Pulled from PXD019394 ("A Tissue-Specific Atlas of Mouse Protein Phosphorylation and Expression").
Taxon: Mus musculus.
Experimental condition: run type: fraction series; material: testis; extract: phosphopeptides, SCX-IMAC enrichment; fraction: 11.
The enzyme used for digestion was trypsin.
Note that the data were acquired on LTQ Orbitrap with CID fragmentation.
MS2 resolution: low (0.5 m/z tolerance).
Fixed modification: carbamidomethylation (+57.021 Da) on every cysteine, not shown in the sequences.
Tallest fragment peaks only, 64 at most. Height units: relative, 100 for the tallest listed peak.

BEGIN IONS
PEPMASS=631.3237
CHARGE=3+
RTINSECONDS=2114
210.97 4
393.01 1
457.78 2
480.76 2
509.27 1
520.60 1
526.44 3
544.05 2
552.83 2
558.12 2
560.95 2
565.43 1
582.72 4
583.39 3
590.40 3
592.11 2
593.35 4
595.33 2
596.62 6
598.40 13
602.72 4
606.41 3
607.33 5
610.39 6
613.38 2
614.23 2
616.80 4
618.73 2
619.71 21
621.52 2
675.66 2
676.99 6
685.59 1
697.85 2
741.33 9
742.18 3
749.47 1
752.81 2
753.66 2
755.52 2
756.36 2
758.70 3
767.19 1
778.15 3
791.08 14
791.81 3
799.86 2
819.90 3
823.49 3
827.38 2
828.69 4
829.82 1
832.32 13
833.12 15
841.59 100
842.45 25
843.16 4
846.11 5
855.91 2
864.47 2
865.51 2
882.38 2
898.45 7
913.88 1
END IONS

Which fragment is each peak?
[(596.62, "y5"), (526.44, "y9(2+)"), (676.99, "y12(2+) +TLS"), (741.33, "y13(2+) +E"), (791.08, "y14(2+) +V"), (598.40, "b11(2+)"), (841.59, "b8 or y15(2+)")]

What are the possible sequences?
PITVETLSHCGTASYKK
Posterior probability: 99%
Other candidates: none found